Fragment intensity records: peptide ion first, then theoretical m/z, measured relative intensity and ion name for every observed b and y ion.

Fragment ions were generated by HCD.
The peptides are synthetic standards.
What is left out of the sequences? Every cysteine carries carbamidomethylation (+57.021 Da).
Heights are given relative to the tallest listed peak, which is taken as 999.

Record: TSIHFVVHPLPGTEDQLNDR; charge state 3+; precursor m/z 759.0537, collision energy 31
1144.523 = 999 y10,
572.765 = 529 y10²⁺,
461.251 = 440 b8²⁺,
784.435 = 250 b7,
921.494 = 240 b8,
645.331 = 180 y5,
566.319 = 160 b10²⁺,
509.777 = 140 b9²⁺,
685.367 = 140 b6,
1354.660 = 130 y12,
175.119 = 110 y1,
439.230 = 110 b4,
586.298 = 100 b5,
1047.470 = 100 y9,
760.358 = 80 y6,
918.966 = 80 y16²⁺,
987.495 = 70 y17²⁺,
990.449 = 50 y8,
1131.631 = 50 b10,
189.087 = 40 b2,
629.307 = 40 y11²⁺,
889.401 = 40 y7,
1257.607 = 40 y11,
404.189 = 30 y3,
517.273 = 30 y4,
746.363 = 30 y13²⁺,
677.833 = 20 y12²⁺,
845.431 = 20 y15²⁺,
1491.719 = 20 y13,
290.146 = 10 y2,
1018.547 = 10 b9

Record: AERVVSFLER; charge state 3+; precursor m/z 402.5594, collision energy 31
417.246 = 999 y3,
651.346 = 619 y5,
304.162 = 480 y2,
564.314 = 480 y4,
175.119 = 450 y1,
357.188 = 440 b3,
456.257 = 370 b4,
642.357 = 310 b6,
555.325 = 200 b5,
567.817 = 160 y9²⁺,
503.296 = 120 y8²⁺,
789.425 = 90 b7,
228.632 = 50 b4²⁺,
179.098 = 40 b3²⁺,
750.414 = 40 y6,
201.087 = 30 b2,
209.126 = 30 y3²⁺,
278.166 = 20 b5²⁺,
321.682 = 20 b6²⁺

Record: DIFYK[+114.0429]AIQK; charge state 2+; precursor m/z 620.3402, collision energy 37
229.118 = 999 b2,
701.430 = 969 y5,
864.494 = 929 y6,
459.293 = 879 y4,
1011.562 = 649 y7,
147.113 = 420 y1,
275.171 = 400 y2,
388.255 = 390 y3,
376.187 = 230 b3,
432.751 = 110 y6²⁺,
506.285 = 40 y7²⁺,
351.219 = 30 y5²⁺

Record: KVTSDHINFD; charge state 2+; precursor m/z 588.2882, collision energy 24
521.769 = 999 b9²⁺,
448.235 = 749 b8²⁺,
781.420 = 559 b7,
948.406 = 539 y8,
281.113 = 340 y2,
1047.474 = 320 y9,
895.463 = 300 b8,
395.156 = 270 y3,
668.336 = 190 b6,
228.171 = 120 b2,
531.277 = 120 b5,
645.299 = 100 y5,
760.326 = 60 y6,
847.358 = 60 y7,
329.218 = 50 b3,
134.045 = 40 y1,
391.214 = 40 b7²⁺

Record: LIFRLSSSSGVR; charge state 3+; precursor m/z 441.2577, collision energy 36
548.299 = 999 y10²⁺,
604.841 = 390 y11²⁺,
792.421 = 230 y8,
175.119 = 210 y1,
679.337 = 170 y7,
592.305 = 110 y6,
505.273 = 80 y5,
418.241 = 70 y4,
474.765 = 60 y9²⁺,
331.209 = 50 y3,
227.175 = 40 b2,
274.187 = 10 y2

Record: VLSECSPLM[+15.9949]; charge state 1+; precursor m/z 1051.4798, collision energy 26
376.190 = 999 y3,
463.222 = 320 y4,
839.327 = 150 y7,
623.253 = 140 y5,
676.297 = 120 b6,
886.434 = 120 b8,
166.053 = 50 y1,
752.295 = 40 y6,
773.350 = 40 b7,
279.137 = 30 y2,
589.265 = 30 b5,
429.234 = 20 b4,
952.411 = 20 y8

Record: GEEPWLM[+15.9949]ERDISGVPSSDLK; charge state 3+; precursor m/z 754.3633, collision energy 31
646.341 = 999 y6,
973.488 = 699 y17²⁺,
187.071 = 669 b2,
831.922 = 460 y15²⁺,
260.197 = 400 y2,
924.962 = 300 y16²⁺,
775.380 = 270 y14²⁺,
147.113 = 220 y1,
889.463 = 200 y9,
323.674 = 150 y6²⁺,
745.409 = 110 y7,
701.862 = 100 y13²⁺,
802.430 = 90 y8,
316.114 = 80 b3,
637.341 = 80 y12²⁺,
1038.009 = 80 y18²⁺,
549.288 = 70 y5,
375.224 = 50 y3,
462.256 = 50 y4,
572.758 = 30 b9²⁺,
630.272 = 30 b10²⁺,
712.330 = 30 b6,
730.330 = 30 b12²⁺,
1002.547 = 20 y10,
1259.536 = 20 b10

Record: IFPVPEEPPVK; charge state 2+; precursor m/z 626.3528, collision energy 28
795.425 = 999 y7,
398.216 = 609 y7²⁺,
991.546 = 370 y9,
440.287 = 200 y4,
496.277 = 200 y9²⁺,
261.160 = 180 b2,
569.811 = 90 y10²⁺,
358.213 = 70 b3,
147.113 = 50 y1,
569.329 = 40 y5,
894.493 = 40 y8,
447.750 = 30 y8²⁺,
457.281 = 20 b4,
698.372 = 20 y6

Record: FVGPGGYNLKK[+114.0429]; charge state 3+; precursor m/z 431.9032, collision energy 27
495.772 = 999 y8²⁺,
524.283 = 569 y9²⁺,
893.484 = 490 y7,
247.144 = 360 b2,
779.441 = 250 y5,
836.462 = 250 y6,
616.378 = 230 y4,
261.156 = 220 y1,
389.251 = 160 y2,
502.335 = 160 y3,
304.166 = 100 b3,
515.261 = 60 b6,
418.735 = 50 y6²⁺,
990.537 = 40 y8,
447.246 = 30 y7²⁺

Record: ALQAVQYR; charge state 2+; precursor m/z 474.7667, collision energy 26
636.346 = 999 y5,
764.405 = 879 y6,
565.309 = 390 y4,
466.241 = 330 y3,
185.128 = 320 b2,
313.187 = 210 b3,
338.182 = 190 y2,
382.706 = 130 y6²⁺,
384.224 = 90 b4,
175.119 = 60 y1,
283.158 = 50 y4²⁺,
439.248 = 50 y7²⁺,
483.293 = 20 b5

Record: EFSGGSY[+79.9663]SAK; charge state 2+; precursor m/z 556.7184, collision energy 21
418.663 = 999 y8²⁺,
836.319 = 589 y8,
749.287 = 490 y7,
548.212 = 370 y4,
692.265 = 330 y6,
277.118 = 220 b2,
635.244 = 170 y5,
305.182 = 80 y3,
492.197 = 80 y9²⁺,
375.147 = 70 y7²⁺,
147.113 = 60 y1,
364.150 = 40 b3,
218.150 = 30 y2,
346.636 = 20 y6²⁺